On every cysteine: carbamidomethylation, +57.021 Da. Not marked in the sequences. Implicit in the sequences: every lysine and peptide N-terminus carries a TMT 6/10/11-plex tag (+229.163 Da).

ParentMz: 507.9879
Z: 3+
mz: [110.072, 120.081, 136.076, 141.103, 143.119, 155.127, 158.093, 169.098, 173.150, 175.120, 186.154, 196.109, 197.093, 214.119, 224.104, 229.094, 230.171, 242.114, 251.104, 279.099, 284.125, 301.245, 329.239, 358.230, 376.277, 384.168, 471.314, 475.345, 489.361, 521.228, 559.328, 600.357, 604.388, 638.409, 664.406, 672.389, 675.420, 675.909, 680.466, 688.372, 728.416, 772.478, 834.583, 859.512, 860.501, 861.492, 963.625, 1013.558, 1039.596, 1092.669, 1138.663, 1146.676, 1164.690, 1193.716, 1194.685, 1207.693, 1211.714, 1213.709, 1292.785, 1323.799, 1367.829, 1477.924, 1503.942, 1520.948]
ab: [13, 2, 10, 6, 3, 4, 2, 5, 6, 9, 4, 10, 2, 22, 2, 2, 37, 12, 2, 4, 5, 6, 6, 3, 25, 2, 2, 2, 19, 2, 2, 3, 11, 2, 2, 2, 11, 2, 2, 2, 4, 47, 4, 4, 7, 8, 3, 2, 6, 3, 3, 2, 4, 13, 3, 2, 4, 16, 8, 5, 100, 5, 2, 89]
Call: VTEETKK [leaning]
What each peak is: 230.171 is whole tag, 376.277 is y1, 1193.716 is y6, 329.239 is b1, 301.245 is a1, 834.583 is y3, 963.625 is y4, 1092.669 is y5, 688.372 is b4, 559.328 is b3, 1146.676 is b6

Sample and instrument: Biological source: Cupriavidus necator H16. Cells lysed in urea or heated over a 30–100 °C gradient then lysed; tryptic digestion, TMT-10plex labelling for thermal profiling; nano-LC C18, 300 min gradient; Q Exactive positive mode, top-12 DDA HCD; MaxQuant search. Sample details: strain: H16; material: cells. Enzyme: trypsin. Spectrometer: Q Exactive. Fragment m/z values are singly charged equivalents where a charge could be assigned, and as recorded otherwise.